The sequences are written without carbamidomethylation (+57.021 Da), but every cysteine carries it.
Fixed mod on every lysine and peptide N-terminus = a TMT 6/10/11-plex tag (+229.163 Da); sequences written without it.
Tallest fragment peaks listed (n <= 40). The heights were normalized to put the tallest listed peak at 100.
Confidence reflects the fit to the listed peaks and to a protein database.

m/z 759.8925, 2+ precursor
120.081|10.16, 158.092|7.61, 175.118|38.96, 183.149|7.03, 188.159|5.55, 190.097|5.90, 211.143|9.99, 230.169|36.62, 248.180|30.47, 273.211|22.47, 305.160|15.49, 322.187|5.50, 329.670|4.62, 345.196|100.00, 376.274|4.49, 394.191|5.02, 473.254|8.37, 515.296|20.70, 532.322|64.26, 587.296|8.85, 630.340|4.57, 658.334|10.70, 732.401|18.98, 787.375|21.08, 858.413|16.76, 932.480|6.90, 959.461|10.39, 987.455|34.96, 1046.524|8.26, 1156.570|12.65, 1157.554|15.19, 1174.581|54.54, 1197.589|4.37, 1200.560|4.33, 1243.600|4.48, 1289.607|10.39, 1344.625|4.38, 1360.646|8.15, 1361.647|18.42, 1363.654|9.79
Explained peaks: b(1) (345.196) | y(4) (532.322) | y(10) (1174.581) | y(1) (175.118) | cleaved tag (230.169) | b(7) (987.455) | b(5) (787.375) | y(4)-NH3 (515.296) | y(6) (732.401) | b(6) (858.413) | y(2)-NH3 (305.160) | y(10)-NH3 (1157.554) | y(10)-H2O (1156.570) | b(4) (658.334) | a(7) (959.461) | immonium F (120.081) | internal PL (211.143) | b(3) (587.296) | b(2) (473.254) | y(9) (1046.524) | y(1)-NH3 (158.092) | internal PL-CO (183.149) | y(8) (932.480) | y(2) (322.187) | a(4) (630.340) | b(9) (1197.589)
What it could be: {"DQNAEAEPLFR": "99%"}
Theoretical neutral mass: 1517.7677 Da
Mass error: +1.8 ppm
Bond coverage: 9 of 10
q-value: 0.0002
Stretches of unproven order: P8-L9

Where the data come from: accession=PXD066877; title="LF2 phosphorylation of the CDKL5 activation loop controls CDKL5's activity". The biological source of the sample is Chlamydomonas reinhardtii. Experimental condition: method: TMT 6-plex, Q Exactive Plus. The proteins underwent trypsin digestion. Peptides were fragmented with HCD.